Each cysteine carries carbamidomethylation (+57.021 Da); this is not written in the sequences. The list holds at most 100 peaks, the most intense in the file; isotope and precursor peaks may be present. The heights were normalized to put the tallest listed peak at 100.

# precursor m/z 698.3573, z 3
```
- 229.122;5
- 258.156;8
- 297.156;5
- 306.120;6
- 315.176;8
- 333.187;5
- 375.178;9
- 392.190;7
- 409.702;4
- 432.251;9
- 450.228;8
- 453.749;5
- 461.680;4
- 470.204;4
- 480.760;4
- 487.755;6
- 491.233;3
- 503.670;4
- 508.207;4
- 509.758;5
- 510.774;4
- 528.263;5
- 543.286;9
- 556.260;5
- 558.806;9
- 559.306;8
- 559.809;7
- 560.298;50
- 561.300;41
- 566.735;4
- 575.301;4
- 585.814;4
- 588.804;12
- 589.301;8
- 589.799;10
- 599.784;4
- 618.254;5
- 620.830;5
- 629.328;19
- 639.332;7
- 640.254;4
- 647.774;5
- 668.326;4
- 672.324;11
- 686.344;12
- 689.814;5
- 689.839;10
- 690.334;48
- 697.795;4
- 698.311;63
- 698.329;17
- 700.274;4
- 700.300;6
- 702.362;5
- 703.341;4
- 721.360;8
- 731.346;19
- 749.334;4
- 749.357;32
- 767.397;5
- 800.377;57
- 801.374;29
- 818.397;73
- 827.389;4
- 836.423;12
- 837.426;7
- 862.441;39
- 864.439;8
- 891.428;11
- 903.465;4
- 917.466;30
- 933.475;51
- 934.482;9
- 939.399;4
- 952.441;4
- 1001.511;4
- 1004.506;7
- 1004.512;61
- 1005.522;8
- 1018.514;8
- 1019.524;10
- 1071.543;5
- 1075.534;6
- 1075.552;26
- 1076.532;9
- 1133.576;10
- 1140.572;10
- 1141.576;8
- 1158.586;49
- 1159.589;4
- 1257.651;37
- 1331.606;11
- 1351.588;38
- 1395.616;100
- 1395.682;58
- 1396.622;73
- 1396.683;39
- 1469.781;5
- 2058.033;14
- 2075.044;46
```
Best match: EGHPNTLIAAATVQEEVGTR
Est. probability: 0.99
Runners-up: -
Monoisotopic mass: 2092.0549 Da
Precursor mass error: -2.3 ppm
Explained intensity: 46%
Bonds covered: 10 of 19
From protein: Glutamyl aminopeptidase (Amuc_1103, B2UR44)
Position in protein: 196-215
Species: Akkermansia muciniphila
Measured neutral mass: 2092.050 Da
Order not fixed by the main ion series: E1-L7, G18-R20
Peak annotations: 333.187 y3+; 432.251 y4+; 690.334 y6+; 818.397 y7+; 409.702 y7++; 917.466 y8+; 1018.514 y9+; 509.758 y9++; 749.357 b7+; 375.178 b7++; 862.441 b8+; 933.475 b9+; 1004.512 b10+; 1075.552 b11+; 588.804 b12++; 702.362 b14++; 258.156 y2-H2O+; 315.176 y3-H2O+; 543.286 y5-H2O+; 672.324 y6-H2O+; 800.377 y7-H2O+; 450.228 y8-H2O++; 1071.543 y10-H2O+; 306.120 b3-H2O+; 618.254 b6-H2O+; 731.346 b7-H2O+; 1158.586 b12-H2O+; 1257.651 b13-H2O+; 629.328 b13-H2O++; 721.360 a7+; 589.301 b12++ isotope; 589.799 b12++ 2nd isotope; 801.374 y7-H2O+ isotope; 934.482 b9+ isotope; 1005.522 b10+ isotope; 1159.589 b12-H2O+ isotope

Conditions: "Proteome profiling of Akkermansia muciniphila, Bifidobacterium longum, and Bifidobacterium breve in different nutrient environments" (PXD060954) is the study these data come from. Organism: Akkermansia muciniphila ATCC BAA-835. Sample details: strain: ATCC BAA-835; treatment: monoculture; medium: BHI base medium; material: cell pellet; time: 24 h. The proteins were cleaved with trypsin. Acquisition instrument: timsTOF Pro.